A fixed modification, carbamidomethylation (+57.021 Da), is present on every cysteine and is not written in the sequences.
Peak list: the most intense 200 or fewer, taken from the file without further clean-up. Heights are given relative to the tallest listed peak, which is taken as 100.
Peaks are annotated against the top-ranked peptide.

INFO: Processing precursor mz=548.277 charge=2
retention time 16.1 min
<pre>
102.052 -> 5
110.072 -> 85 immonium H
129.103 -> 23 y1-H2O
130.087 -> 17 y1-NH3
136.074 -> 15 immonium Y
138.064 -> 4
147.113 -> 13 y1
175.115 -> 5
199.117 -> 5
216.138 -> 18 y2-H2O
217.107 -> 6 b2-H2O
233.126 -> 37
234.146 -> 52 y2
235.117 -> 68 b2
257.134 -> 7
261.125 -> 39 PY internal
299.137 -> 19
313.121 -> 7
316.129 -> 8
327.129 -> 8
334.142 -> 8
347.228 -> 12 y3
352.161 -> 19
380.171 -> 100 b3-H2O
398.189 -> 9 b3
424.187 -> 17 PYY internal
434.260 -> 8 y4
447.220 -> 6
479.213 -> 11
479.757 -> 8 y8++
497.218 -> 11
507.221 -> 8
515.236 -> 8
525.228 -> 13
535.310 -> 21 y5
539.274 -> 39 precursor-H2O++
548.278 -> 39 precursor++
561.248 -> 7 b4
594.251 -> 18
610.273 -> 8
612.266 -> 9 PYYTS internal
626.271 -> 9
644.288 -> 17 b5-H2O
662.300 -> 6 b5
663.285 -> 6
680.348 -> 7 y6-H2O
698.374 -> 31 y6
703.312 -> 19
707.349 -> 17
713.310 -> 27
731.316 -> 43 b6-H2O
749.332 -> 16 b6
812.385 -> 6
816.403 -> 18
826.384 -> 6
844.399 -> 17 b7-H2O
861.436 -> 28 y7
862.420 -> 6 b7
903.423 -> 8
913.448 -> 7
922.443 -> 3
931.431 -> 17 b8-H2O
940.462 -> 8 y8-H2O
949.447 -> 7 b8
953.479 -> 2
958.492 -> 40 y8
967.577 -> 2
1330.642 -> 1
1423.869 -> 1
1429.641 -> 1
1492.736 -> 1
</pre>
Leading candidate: HPYYTSISK - firm, 99%
Modified residues: none
Formula: C51H74N12O15
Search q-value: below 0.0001
Taxon: Oryctolagus cuniculus

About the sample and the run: Derived from Oryctolagus cuniculus cuniculus. Experimental condition: strain: paternal line R; material: spermatozoa. Digestion was done with trypsin. Measurements were performed with TripleTOF 5600 as the instrument.